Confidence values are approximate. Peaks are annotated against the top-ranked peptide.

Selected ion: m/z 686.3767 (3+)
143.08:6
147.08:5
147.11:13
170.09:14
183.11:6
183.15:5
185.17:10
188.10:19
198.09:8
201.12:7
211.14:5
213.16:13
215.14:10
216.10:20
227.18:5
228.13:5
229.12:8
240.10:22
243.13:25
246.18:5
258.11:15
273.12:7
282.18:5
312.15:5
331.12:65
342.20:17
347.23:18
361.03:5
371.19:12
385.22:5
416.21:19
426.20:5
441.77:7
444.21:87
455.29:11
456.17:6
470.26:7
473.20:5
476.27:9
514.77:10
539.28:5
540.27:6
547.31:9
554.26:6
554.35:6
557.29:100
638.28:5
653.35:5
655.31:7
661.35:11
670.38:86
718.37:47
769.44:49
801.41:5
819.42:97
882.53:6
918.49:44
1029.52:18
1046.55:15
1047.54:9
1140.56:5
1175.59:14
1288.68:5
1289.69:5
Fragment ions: y1 at 147.11; y2 at 246.18; y3 at 347.23; y4 at 476.27; y5 at 547.31; y6 at 661.35; y7 at 718.37; y8 at 819.42; y9 at 918.49; y10 at 1046.55; y11 at 1175.59; y12 at 1288.68; b2 at 216.10; b3 at 331.12; b4 at 444.21; b5 at 557.29; b6 at 670.38; b7 at 769.44; b8 at 882.53; y8-H2O at 801.41; y10-NH3 at 1029.52; y10-H2O²⁺ at 514.77; b2-H2O at 198.09; b4-H2O at 426.20; b5-H2O at 539.28; a2 at 188.10; a4 at 416.21; int. VT-H2O at 183.11; int. IV-CO at 185.17; int. VT at 201.12; int. IV at 213.16; int. LE-CO at 215.14; int. IL at 227.18; int. QV at 228.13; int. DI at 229.12; int. EQ-H2O at 240.10; int. LE at 243.13; int. EQ at 258.11; int. TGN at 273.12; int. DIL at 342.20; int. LEQ at 371.19; int. DILI at 455.29; int. VLEQ at 470.26; y12 isotope at 1289.69
Putative peptide: (+57.02)-SADILIVLEQVTGNAETVK
Probability correct: 70%
Alternative assignments: none found

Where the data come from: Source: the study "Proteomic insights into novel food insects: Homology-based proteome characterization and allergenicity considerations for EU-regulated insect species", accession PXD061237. Six edible insect species were profiled by nanoflow LC-MS/MS to build homology-based protein databases and detect allergens. The design compares species rather than treatments. Proteins were digested with trypsin. Instrument used: Q Exactive HF.